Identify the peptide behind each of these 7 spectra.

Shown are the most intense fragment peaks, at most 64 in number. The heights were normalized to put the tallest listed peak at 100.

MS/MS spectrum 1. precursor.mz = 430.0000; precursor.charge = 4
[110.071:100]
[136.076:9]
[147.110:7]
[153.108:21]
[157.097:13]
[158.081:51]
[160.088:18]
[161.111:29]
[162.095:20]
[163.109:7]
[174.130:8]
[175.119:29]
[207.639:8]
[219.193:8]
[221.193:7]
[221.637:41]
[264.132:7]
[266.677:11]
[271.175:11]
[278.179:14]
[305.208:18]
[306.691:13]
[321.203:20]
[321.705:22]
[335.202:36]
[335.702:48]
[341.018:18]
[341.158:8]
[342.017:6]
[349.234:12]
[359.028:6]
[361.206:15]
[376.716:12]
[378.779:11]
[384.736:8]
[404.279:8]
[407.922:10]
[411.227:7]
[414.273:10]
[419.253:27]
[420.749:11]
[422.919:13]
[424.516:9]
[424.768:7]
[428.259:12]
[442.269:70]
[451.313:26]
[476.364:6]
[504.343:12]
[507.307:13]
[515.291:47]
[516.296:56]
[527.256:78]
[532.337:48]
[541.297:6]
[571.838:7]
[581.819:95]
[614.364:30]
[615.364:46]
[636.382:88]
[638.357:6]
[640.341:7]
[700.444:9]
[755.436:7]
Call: [+304.2054]-HIPSRADPPPGIR (confidence 90%)
Formula: C69[13C]7H125N24[15N]O20; Precursor mass error: -1.7 ppm; Protein's organism: Phaeodactylum tricornutum; Observed mass: 1715.971 Da; Order taken from the database: P3-D7, P10-I12
What each peak is: 110.071: immonium H, 175.119: y_1, 221.637: b_1^2, 271.175: y_2-NH3, 278.179: b_2^2, 361.206: b_7^3, 414.273: a_1, 442.269: b_1, 527.256: int(PSRAD), 541.297: b_7^2, 581.819: y_11^2, 636.382: y_6, 638.357: b_9^2

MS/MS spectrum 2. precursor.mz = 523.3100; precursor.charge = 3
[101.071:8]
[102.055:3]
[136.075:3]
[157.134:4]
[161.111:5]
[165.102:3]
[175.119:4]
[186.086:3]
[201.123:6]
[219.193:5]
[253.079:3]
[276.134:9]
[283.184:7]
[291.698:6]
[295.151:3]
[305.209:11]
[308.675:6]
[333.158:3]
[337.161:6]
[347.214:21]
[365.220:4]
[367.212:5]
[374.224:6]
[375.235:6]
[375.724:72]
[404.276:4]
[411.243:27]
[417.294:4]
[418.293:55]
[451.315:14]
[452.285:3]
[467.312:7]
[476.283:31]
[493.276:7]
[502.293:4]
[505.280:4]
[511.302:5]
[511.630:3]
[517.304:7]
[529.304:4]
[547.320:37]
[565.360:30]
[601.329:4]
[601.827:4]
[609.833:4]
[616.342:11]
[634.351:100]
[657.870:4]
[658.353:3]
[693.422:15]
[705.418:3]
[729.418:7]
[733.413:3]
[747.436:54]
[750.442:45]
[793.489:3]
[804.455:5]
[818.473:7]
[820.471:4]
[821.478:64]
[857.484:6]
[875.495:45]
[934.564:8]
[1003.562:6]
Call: [+304.2054]-LFQGALSATSLR (confidence 99%)
Formula: C63[13C]7H118N19[15N]O20; Precursor mass error: +2.9 ppm; Protein's organism: Phaeodactylum tricornutum; Observed mass: 1566.908 Da; Order taken from the database: S10-L11
What each peak is: 101.071: immonium Q, 175.119: y_1, 186.086: int(QG), 201.123: int(LS), 276.134: int(FQ), 308.675: y_6-H2O^2, 333.158: int(FQG), 365.220: y_7-H2O^2, 374.224: y_7^2, 375.235: y_3, 418.293: b_1, 476.283: y_4, 493.276: y_10-H2O^2, 517.304: precursor-H2O^3, 529.304: y_5-H2O, 547.320: y_5, 565.360: b_2, 616.342: y_6-H2O, 634.351: y_6, 693.422: b_3, 729.418: y_7-H2O, 733.413: b_4-NH3, 747.436: y_7, 750.442: b_4, 793.489: a_5, 804.455: b_5-NH3, 818.473: y_8, 821.478: b_5, 857.484: y_9-H2O, 875.495: y_9, 934.564: b_6, 1003.562: y_10

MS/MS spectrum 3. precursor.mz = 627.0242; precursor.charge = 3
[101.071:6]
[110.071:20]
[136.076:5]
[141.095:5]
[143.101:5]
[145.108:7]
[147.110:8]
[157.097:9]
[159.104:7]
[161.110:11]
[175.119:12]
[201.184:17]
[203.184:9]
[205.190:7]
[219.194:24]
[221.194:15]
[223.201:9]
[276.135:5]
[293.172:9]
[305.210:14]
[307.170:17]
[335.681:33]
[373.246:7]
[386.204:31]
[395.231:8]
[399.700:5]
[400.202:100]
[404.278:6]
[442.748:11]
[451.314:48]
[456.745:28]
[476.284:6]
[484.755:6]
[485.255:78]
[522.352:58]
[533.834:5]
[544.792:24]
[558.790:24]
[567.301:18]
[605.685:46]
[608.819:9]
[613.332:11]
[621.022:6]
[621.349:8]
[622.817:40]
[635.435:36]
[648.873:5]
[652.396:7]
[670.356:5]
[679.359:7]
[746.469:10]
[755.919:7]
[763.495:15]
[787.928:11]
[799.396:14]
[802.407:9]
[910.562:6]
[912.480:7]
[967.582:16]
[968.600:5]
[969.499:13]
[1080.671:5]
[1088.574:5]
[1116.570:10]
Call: [+304.2054]-GGGHGELGFQLAK[+304.2054] (confidence 99%)
Formula: C70[13C]14H135N23[15N]2O23; Precursor mass error: -3.5 ppm; Protein's organism: Phaeodactylum tricornutum; Observed mass: 1878.051 Da; Order taken from the database: G1-H4
What each peak is: 101.071: immonium Q, 110.071: immonium H, 276.135: int(FQ), 305.210: cleaved tag, 307.170: b_4^2, 335.681: b_5^2, 400.202: b_6^2, 451.314: y_1, 456.745: b_7^2, 485.255: b_8^2, 522.352: y_2, 558.790: b_9^2, 613.332: b_4, 621.022: precursor-H2O^3, 621.349: precursor-NH3^3, 622.817: b_10^2, 635.435: y_3, 670.356: b_5, 679.359: b_11^2, 746.469: y_4-NH3, 763.495: y_4, 799.396: b_6, 910.562: y_5, 912.480: b_7, 967.582: y_6, 969.499: b_8, 1080.671: y_7, 1088.574: a_9, 1116.570: b_9

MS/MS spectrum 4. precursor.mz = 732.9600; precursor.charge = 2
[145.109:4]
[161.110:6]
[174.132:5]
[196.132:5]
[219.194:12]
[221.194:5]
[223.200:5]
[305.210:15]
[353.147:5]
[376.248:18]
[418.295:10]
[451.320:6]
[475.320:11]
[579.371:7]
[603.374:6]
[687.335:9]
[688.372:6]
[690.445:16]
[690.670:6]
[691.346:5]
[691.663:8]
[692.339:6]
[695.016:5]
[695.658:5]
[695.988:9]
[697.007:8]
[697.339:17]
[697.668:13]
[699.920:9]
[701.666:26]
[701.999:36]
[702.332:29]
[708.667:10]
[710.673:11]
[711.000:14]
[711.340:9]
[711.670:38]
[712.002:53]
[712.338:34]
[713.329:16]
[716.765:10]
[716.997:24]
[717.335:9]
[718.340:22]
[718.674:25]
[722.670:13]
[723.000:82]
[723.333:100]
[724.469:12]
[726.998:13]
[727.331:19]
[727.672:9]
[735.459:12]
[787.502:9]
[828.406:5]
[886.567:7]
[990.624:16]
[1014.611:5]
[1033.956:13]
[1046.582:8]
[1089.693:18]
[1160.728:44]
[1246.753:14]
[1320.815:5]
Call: [+304.2054]-AVQLAVQK[+304.2054] (confidence 90%)
Formula: C52[13C]14H117N17[15N]2O17; Precursor mass error: -15.7 ppm; Protein's organism: Phaeodactylum tricornutum; Observed mass: 1463.905 Da; Order taken from the database: L4-A5
What each peak is: 305.210: cleaved tag, 376.248: b_1, 451.320: y_1, 475.320: b_2, 579.371: y_2, 603.374: b_3, 724.469: precursor-NH3^2, 787.502: b_5, 886.567: b_6, 990.624: y_6, 1014.611: b_7, 1089.693: y_7

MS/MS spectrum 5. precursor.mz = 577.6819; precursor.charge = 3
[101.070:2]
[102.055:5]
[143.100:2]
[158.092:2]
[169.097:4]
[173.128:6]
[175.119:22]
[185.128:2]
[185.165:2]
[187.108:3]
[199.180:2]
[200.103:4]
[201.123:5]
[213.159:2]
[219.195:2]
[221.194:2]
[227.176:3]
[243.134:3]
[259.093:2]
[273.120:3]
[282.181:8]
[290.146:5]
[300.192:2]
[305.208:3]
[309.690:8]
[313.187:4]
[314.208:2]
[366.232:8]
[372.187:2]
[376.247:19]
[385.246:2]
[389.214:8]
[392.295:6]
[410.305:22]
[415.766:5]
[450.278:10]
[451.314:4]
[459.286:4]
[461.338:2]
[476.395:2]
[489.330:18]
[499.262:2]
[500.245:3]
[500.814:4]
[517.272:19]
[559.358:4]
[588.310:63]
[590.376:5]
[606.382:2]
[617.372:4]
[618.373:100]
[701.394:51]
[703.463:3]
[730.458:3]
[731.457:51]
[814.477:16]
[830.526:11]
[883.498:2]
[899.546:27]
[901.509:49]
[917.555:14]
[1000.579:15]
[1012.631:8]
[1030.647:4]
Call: [+304.2054]-ALEIVSLLAQVDR (confidence 99%)
Formula: C70[13C]7H135N20[15N]O23; Precursor mass error: -0.4 ppm; Protein's organism: Phaeodactylum tricornutum; Observed mass: 1730.024 Da; Order taken from the database: none
What each peak is: 101.070: immonium Q, 102.055: immonium E, 158.092: y_1-NH3, 169.097: int(VS-H2O), 173.128: int(SL-CO), 175.119: y_1, 185.128: int(LA), 185.165: int(IV-CO), 187.108: int(VS), 199.180: int(LL-CO), 200.103: int(AQ), 201.123: int(SL), 213.159: int(IV), 227.176: int(LL), 243.134: int(LE), 273.120: y_2-NH3, 282.181: int(IVS-H2O), 290.146: y_2, 300.192: int(IVS), 313.187: int(LAQ), 314.208: int(SLL), 372.187: y_3-NH3, 376.247: b_1, 385.246: int(SLLA), 389.214: y_3, 461.338: a_2, 489.330: b_2, 499.262: y_4-H2O, 500.245: y_4-NH3, 517.272: y_4, 588.310: y_5, 590.376: a_3, 618.373: b_3, 701.394: y_6, 703.463: a_4, 731.457: b_4, 814.477: y_7, 830.526: b_5, 883.498: y_8-H2O, 899.546: b_6-H2O, 901.509: y_8, 917.555: b_6, 1000.579: y_9, 1012.631: b_7-H2O, 1030.647: b_7

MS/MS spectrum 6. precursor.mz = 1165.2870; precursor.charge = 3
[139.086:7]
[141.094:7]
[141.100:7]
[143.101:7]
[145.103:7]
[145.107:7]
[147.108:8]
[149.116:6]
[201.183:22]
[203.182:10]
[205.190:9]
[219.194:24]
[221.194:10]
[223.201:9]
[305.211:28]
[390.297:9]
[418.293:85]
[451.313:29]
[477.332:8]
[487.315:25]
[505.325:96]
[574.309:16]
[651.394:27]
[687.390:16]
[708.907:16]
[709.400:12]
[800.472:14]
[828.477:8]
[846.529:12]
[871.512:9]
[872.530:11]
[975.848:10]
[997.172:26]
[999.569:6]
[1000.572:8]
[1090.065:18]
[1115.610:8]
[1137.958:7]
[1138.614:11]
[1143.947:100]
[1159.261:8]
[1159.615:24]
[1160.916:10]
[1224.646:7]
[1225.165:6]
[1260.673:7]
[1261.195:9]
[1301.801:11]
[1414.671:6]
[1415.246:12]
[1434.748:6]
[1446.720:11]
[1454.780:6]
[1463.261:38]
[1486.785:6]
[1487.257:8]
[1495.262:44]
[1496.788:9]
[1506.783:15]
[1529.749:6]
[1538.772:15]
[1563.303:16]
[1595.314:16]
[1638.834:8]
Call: [+304.2054]-LSPPEM[+15.9949]AGLVGEFVTNDDGRLEGGPALK[+304.2054] (confidence 90%)
Formula: C139[13C]14H249N39[15N]2O49S; Precursor mass error: +0.2 ppm; Protein's organism: Phaeodactylum tricornutum; Observed mass: 3492.839 Da; Order taken from the database: P4-E5, M6-A7, G8-V10, G11-D17, G19-E22, G23-L27
What each peak is: 305.211: cleaved tag, 390.297: a_1, 418.293: b_1, 451.313: y_1, 477.332: a_2, 487.315: b_2-H2O, 505.325: b_2, 651.394: y_10^2, 708.907: y_11^2, 800.472: a_5, 828.477: b_5, 846.529: y_6, 997.172: y_26^3, 1090.065: y_18^2, 1143.947: precursor-CH4SO^3, 1159.261: precursor-H2O^3, 1159.615: precursor-NH3^3, 1224.646: y_21^2, 1301.801: y_10, 1446.720: y_25^2, 1463.261: y_26-CH4SO^2, 1495.262: y_26^2, 1506.783: y_27-CH4SO^2, 1529.749: y_27-H2O^2, 1538.772: y_27^2

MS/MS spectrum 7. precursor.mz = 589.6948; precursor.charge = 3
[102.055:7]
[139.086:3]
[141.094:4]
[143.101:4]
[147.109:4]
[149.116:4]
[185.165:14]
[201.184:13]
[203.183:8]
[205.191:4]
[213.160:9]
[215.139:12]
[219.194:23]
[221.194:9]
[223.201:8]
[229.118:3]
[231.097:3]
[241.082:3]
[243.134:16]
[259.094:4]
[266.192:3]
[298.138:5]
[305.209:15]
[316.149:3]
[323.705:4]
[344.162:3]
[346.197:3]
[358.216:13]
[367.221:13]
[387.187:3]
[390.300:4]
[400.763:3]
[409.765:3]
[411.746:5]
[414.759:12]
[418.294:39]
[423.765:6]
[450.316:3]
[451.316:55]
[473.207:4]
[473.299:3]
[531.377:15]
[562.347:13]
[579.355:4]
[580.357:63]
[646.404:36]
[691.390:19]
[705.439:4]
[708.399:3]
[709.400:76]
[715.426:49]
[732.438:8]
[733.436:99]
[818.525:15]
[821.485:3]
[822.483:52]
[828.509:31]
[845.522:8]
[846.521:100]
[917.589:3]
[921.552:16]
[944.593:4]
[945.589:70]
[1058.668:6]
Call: [+304.2054]-ILDSIVIEEK[+304.2054] (confidence 99%)
Formula: C66[13C]14H139N17[15N]2O24; Precursor mass error: -1.4 ppm; Protein's organism: Phaeodactylum tricornutum; Observed mass: 1766.063 Da; Order taken from the database: none
What each peak is: 102.055: immonium E, 185.165: int(IV-CO), 213.160: int(IV), 215.139: int(IE-CO), 229.118: int(LD), 243.134: int(IE), 298.138: int(LDS-H2O), 305.209: cleaved tag, 316.149: int(LDS), 346.197: y_3-H2O^2, 390.300: a_1, 411.746: y_4^2, 418.294: b_1, 451.316: y_1, 531.377: b_2, 562.347: y_2-H2O, 580.357: y_2, 646.404: b_3, 691.390: y_3-H2O, 705.439: a_4, 709.400: y_3, 715.426: b_4-H2O, 733.436: b_4, 818.525: a_5, 822.483: y_4, 828.509: b_5-H2O, 846.521: b_5, 917.589: a_6, 921.552: y_5, 945.589: b_6, 1058.668: b_7

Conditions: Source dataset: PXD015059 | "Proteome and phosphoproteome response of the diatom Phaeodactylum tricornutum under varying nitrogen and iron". The sample was sourced from Phaeodactylum tricornutum. Protein cleavage by trypsin. Run on LTQ Orbitrap Velos.